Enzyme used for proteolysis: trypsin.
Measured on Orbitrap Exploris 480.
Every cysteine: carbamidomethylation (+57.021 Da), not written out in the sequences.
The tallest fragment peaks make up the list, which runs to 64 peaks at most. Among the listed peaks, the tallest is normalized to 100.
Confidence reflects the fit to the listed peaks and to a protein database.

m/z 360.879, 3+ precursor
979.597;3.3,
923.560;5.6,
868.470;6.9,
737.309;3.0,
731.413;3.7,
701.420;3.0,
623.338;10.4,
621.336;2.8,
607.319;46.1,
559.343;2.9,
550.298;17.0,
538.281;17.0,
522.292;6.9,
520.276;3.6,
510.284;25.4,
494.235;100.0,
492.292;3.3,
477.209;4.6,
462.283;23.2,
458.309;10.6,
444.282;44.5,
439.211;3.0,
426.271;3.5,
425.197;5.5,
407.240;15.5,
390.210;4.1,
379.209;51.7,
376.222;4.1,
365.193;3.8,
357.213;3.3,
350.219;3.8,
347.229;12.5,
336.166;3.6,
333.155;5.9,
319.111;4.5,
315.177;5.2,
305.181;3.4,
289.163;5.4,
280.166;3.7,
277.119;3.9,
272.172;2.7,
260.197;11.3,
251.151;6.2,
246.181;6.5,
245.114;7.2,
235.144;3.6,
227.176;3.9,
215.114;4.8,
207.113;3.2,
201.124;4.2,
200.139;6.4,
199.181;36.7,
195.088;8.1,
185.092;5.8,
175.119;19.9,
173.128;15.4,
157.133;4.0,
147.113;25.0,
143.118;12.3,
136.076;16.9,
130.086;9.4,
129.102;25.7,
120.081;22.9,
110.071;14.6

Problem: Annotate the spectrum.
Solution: 110.071 [immonium H] | 129.102 [y1-H2O] | 130.086 [y1-NH3] | 147.113 [y1] | 260.197 [y2] | 347.229 [y3] | 350.219 [b3] | 407.240 [b4] | 425.197 [internal-HGMV] | 426.271 [y4-H2O] | 439.211 [internal-IHGM] | 444.282 [y4] | 510.284 [a5] | 538.281 [b5] | 731.413 [y7] | 868.470 [y8]

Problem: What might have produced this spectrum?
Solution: VIHGMVPSLK (0.99)

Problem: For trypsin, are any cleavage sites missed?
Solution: None were missed.

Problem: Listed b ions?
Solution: b3, b4 and b5.

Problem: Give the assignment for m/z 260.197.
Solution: That's y2 at m/z 260.197, in other words the last 2 residues (LK), charge 1+.

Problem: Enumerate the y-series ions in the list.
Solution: y1, y2, y3, y4, y7 and y8.